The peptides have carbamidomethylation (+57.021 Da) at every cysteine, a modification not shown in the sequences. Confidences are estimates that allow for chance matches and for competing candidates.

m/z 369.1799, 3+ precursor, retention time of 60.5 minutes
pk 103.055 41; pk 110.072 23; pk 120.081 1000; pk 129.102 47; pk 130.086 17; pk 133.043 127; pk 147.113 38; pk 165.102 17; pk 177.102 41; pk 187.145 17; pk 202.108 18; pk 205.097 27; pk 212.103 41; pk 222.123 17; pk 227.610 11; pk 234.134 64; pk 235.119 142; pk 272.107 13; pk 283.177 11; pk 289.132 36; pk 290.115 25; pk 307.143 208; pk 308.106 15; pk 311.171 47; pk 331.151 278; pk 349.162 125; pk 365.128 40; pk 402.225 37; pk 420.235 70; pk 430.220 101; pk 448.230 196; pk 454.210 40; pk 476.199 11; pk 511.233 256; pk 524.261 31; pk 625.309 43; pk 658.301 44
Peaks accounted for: y1 at 147.11 | y2 at 307.14 | y3 at 454.21 | y3 2+ at 227.61 | y4 at 511.23 | y5 at 658.30 | b2 at 235.12 | b3 at 349.16 | b4 at 448.23 | y1-H2O at 129.10 | y1-NH3 at 130.09 | y2-H2O at 289.13 | y2-NH3 at 290.12 | b3-H2O at 331.15 | b4-H2O at 430.22 | a4 at 420.24 | internal-FG-CO at 177.10 | internal-FG at 205.10 | internal-PN at 212.10 | internal-FC at 308.11 | internal-PNV at 311.17 | internal-GFC at 365.13 | immonium H at 110.07 | immonium F at 120.08 | immonium C(cam) at 133.04
Call: HPNVFGFCK
Assignment confidence: 99%
PTMs: only the fixed ones
Chemical formula: C51H72N14O12S
Monoisotopic mass: 1104.5175 Da
Precursor error: +0.3 ppm
Bonds covered: 7 of 8
Order taken from the database: H1-P2

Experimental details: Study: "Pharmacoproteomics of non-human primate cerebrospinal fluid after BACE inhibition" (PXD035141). Sample species: Macaca mulatta. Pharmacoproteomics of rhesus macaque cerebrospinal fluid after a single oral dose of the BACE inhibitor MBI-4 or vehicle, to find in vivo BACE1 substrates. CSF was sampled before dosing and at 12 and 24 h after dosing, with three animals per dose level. Sample details: material: cerebrospinal fluid. Digest: trypsin. Run on Q Exactive, fragmented with HCD.